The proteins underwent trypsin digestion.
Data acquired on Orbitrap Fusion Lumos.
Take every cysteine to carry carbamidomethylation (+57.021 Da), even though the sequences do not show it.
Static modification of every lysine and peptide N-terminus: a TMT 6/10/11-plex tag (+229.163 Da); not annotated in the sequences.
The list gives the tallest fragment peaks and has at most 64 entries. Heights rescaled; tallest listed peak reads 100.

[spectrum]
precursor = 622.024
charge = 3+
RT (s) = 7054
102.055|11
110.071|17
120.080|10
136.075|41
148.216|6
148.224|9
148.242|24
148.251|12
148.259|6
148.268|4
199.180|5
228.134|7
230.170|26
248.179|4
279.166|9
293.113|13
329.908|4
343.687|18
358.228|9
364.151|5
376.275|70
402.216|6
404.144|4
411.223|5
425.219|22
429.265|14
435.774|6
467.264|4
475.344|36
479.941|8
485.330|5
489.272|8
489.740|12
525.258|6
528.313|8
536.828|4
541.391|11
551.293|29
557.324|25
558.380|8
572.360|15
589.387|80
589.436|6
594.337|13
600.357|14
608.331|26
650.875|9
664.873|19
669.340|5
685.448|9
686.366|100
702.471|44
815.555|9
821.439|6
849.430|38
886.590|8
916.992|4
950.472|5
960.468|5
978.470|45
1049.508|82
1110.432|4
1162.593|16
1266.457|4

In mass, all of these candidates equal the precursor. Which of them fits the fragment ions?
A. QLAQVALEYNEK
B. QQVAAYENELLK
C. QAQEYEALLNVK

Candidate C: QAQEYEALLNVK. Matched fragment ions of the b and y series: 2 for A, 2 for B and 14 for C.

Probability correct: 99%
Ions assigned:
102.055	immonium E
136.075	immonium Y
228.134	internal LN
230.170	cleaved tag
293.113	internal EY
358.228	b1
364.151	internal YEA
376.275	y1
429.265	b2
475.344	y2
557.324	b3
572.360	y3-NH3
589.387	y3
669.340	b4-NH3
685.448	y4-NH3
686.366	b4
702.471	y4
815.555	y5
821.439	a5
849.430	b5
886.590	y6
950.472	a6
960.468	b6-H2O
978.470	b6
1049.508	b7
1162.593	b8